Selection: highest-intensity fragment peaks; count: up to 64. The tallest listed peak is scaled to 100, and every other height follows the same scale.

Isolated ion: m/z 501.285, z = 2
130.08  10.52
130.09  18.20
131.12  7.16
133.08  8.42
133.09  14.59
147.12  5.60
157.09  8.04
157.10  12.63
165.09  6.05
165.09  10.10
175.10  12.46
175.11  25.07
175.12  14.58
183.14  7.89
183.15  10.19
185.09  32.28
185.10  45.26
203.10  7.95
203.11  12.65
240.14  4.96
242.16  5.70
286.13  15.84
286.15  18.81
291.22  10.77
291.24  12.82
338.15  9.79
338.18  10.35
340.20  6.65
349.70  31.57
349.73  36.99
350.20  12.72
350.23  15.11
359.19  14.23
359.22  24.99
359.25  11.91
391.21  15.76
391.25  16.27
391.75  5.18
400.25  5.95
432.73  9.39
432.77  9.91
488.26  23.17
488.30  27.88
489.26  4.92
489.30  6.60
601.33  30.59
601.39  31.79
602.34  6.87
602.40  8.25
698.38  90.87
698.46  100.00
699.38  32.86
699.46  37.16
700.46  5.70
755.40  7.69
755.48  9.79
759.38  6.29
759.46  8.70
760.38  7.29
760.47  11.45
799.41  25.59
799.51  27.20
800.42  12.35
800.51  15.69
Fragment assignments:
mz,ion
359.22,y3+ +LAR
488.30,y4+ +E
601.39,y5+ +L
698.46,y6+ +P
349.73,y6++
799.51,y7+ +T
400.25,y7++
203.11,b2+ +TT
157.10,y1-H2O+
185.10,b2-H2O+
286.15,b3-H2O+
175.10,y1+ or a2+
489.26,y4+ isotope
602.34,y5+ isotope
699.38,y6+ isotope
800.42,y7+ isotope
Match: TTTPLELAR
Estimated confidence: secure
PTMs: none
Calculated mass: 1000.5553 Da
Bonds covered: 5 of 8
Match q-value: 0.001
Protein: Cadherin-related family member 4 (CDHR4, A6H8M9)
Location: 289-297
Precursor neutral mass: 1000.555 Da

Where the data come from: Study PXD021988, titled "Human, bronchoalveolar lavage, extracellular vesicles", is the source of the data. This sample is of Homo sapiens origin. The sample: material: bronchoalveolar lavage fluid; extract: large extracellular vesicles; clinical group: lung cancer. The sample was digested using trypsin. These spectra were measured on Orbitrap Fusion Lumos. MS2 resolution: low (0.5 m/z tolerance).